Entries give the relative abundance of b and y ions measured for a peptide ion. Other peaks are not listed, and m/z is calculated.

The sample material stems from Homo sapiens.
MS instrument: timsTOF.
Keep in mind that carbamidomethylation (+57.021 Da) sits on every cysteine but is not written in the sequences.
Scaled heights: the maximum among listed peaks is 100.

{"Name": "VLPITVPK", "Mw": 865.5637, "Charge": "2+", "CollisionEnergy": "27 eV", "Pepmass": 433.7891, "mz": [244.166, 343.234, 444.282, 524.344, 557.366, 654.419, 767.503], "rel_int": [21, 17, 24, 15, 17, 100, 13], "ann": ["y2", "y3", "y4", "b5", "y5", "y6", "y7"]}

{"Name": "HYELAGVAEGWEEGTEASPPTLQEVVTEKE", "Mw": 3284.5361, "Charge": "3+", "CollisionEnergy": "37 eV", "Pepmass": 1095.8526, "mz": [405.198, 506.246, 543.256, 605.314, 614.293, 685.364, 704.383, 728.880, 764.399, 770.383, 833.425, 841.420, 879.884, 915.402, 958.919, 970.463, 972.476, 1007.445, 1027.484, 1055.971, 1074.568, 1163.037, 1213.564, 1223.069, 1258.587, 1341.122, 1342.606, 1369.721, 1527.790], "rel_int": [43, 22, 14, 41, 18, 100, 31, 12, 54, 45, 34, 33, 22, 58, 42, 14, 45, 33, 42, 33, 24, 28, 29, 26, 56, 13, 25, 22, 11], "ann": ["y3", "y4", "b4", "y5", "b5", "y12++", "y6", "y13++", "y14++", "b7", "y7", "b8", "b16++", "b17++", "b18++", "b9", "y18++", "b19++", "b10", "b20++", "y9", "b22++", "b11", "y22++", "y23++", "b25++", "b12", "y12", "y14"]}

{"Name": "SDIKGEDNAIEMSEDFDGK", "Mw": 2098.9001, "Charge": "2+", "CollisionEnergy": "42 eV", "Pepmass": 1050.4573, "mz": [319.161, 466.230, 581.257, 745.336, 797.331, 1057.414, 1172.543, 1303.583, 1519.658], "rel_int": [91, 97, 83, 76, 73, 92, 55, 98, 100], "ann": ["y3", "y4", "y5", "b7", "y7", "y9", "b11", "b12", "b14"]}

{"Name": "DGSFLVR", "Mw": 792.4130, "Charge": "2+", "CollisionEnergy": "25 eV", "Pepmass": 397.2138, "mz": [260.088, 274.187, 387.271, 534.340, 621.372, 678.393], "rel_int": [17, 52, 44, 43, 100, 14], "ann": ["b3", "y2", "y3", "y4", "y5", "y6"]}

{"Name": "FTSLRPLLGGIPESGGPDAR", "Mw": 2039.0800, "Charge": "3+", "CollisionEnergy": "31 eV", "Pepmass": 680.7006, "mz": [303.174, 443.207, 458.236, 464.784, 499.749, 515.257, 521.806, 556.770, 572.279, 578.348, 605.341, 659.311, 734.912, 763.422, 788.353, 796.431, 815.477, 885.406, 896.489, 928.561, 947.013, 985.583, 998.490, 1042.604, 1055.512, 1112.533, 1155.688, 1381.784], "rel_int": [3, 100, 7, 8, 19, 8, 12, 8, 14, 15, 9, 22, 15, 6, 17, 9, 13, 40, 10, 10, 21, 3, 5, 18, 8, 7, 26, 5], "ann": ["b5++", "y9++", "y4", "b8++", "y10++", "y5", "b10++", "y12++", "y6", "b11++", "b5", "y7", "b14++", "b15++", "y8", "y16++", "b7", "y9", "y18++", "b8", "y19++", "b9", "y10", "b10", "y11", "y12", "b11", "b13"]}

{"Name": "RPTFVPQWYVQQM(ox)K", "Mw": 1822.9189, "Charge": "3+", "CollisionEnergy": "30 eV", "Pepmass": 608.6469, "mz": [499.742, 502.277, 550.265, 601.346, 649.334, 812.397, 826.457, 998.476, 1012.536], "rel_int": [100, 29, 57, 35, 75, 44, 64, 34, 49], "ann": ["y7++", "b4", "y4", "b5", "y5", "y6", "b7", "y7", "b8"]}

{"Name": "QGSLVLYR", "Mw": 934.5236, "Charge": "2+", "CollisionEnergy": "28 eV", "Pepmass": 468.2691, "mz": [338.182, 386.203, 451.266, 485.272, 550.335, 663.419, 750.451, 807.472], "rel_int": [19, 18, 38, 5, 100, 49, 27, 7], "ann": ["y2", "b4", "y3", "b5", "y4", "y5", "y6", "y7"]}

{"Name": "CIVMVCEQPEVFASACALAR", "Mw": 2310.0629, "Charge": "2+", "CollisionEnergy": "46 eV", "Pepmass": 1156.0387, "mz": [359.240, 373.190, 504.231, 590.308, 603.299, 661.345, 748.377, 763.330, 819.414, 892.373, 966.483, 1020.431, 1246.526, 1291.646, 1419.705, 1492.663, 1563.700], "rel_int": [45, 77, 40, 38, 28, 32, 51, 52, 65, 30, 33, 100, 28, 17, 29, 22, 16], "ann": ["y3", "b3", "b4", "y5", "b5", "y6", "y7", "b6", "y8", "b7", "y9", "b8", "b10", "y12", "y13", "b12", "b13"]}